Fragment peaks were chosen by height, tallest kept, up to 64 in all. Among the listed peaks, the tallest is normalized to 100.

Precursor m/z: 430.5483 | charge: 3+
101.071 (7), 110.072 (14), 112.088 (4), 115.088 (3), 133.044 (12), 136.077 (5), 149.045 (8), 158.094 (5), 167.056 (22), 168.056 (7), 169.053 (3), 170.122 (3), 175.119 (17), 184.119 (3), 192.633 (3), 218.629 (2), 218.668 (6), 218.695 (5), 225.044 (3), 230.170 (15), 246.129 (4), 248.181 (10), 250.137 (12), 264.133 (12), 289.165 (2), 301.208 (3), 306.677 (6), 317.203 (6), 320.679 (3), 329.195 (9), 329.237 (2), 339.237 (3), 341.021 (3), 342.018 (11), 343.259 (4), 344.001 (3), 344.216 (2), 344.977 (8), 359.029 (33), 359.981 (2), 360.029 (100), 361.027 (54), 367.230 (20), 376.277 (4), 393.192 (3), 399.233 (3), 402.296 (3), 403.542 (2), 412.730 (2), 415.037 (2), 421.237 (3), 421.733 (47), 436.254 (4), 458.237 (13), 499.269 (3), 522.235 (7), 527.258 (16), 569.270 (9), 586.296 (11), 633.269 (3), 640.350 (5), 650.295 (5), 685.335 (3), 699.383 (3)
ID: (+229.16)-HC(+57.02)LQEAM(+15.99)R (prob. 0.99)
Modifications: a TMT 6/10/11-plex tag on the N-terminus, carbamidomethylation on C2 and oxidation on M7
Precursor mass error: +0.9 ppm
Intensity explained: 32%
Bonds covered: 6 of 7
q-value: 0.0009
Precursor neutral mass: 1288.623 Da
Residues whose order the peaks leave open: A6-M7
Assigned peaks: 175.119 = y1 | 393.192 = y3 | 522.235 = y4 | 650.295 = y5 | 367.230 = b1 | 184.119 = b1^2+ | 527.258 = b2 | 264.133 = b2^2+ | 640.350 = b3 | 320.679 = b3^2+ | 158.094 = y1-17 | 329.195 = y3-64 | 458.237 = y4-64 | 586.296 = y5-64 | 633.269 = y5-17 | 699.383 = y6-64 | 339.237 = a1 | 499.269 = a2 | 101.071 = imm Q | 110.072 = imm H | 112.088 = imm R-17 | 133.044 = imm C(cam) | 230.170 = tag ion

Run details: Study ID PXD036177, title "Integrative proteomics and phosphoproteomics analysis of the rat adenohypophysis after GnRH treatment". Sampled organism(s): Rattus norvegicus. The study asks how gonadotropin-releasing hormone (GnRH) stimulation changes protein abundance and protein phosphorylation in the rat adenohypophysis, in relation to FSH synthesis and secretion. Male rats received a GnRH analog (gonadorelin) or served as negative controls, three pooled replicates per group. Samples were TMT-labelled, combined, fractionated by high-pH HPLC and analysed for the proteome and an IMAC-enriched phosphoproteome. The peptides come from proteins digested with trypsin. Spectra were recorded on Q Exactive HF using HCD fragmentation.